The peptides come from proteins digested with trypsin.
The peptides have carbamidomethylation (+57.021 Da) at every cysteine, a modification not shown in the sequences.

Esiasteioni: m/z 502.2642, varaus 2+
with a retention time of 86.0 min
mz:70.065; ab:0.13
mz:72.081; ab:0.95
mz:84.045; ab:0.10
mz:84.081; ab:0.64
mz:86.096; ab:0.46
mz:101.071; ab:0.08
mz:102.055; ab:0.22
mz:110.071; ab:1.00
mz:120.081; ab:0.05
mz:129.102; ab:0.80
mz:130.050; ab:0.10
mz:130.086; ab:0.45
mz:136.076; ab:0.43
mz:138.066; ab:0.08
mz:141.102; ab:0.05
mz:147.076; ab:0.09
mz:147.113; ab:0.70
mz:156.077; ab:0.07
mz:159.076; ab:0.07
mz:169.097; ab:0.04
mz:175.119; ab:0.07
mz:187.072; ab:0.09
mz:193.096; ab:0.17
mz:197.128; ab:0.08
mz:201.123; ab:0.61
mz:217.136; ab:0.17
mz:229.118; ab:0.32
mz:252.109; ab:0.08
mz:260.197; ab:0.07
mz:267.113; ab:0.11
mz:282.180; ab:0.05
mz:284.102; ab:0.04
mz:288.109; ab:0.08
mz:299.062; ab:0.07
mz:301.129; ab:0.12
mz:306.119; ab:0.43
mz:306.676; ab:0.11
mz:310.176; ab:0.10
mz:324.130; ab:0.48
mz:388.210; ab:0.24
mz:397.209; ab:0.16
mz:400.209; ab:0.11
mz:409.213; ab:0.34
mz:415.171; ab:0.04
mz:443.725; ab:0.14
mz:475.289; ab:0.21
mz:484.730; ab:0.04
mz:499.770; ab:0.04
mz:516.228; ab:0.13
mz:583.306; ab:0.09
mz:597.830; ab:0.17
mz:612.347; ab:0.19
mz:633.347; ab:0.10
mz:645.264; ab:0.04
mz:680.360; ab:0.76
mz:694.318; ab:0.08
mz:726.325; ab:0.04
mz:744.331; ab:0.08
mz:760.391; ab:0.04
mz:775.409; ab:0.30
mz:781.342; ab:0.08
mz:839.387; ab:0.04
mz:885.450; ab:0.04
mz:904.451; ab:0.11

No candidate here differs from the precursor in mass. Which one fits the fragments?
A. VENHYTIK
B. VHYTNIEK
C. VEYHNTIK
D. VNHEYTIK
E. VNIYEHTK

Option C, VEYHNTIK.

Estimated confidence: firm
Identified fragments: 72.08 imm(V), 84.05 imm(E-H2O), 84.08 imm(K-NH3), 86.10 imm(L/I), 102.06 imm(E), 110.07 imm(H), 129.10 y1-H2O, 130.09 y1-NH3, 136.08 imm(Y), 147.11 y1, 201.12 a2, 229.12 b2, 252.11 int(HN), 260.20 y2, 301.13 int(YH), 306.68 y5 2+, 388.21 y6 2+, 415.17 int(YHN), 443.73 y7-H2O 2+, 475.29 y4, 612.35 y5, 726.33 b6-H2O, 744.33 b6, 775.41 y6, 904.45 y7
Likely also present: GEHPSVSYK [z=2] - 187.07 b2, 310.18 y2, 324.13 b3, 397.21 y3, 583.31 y5, 680.36 y6, 694.32 b7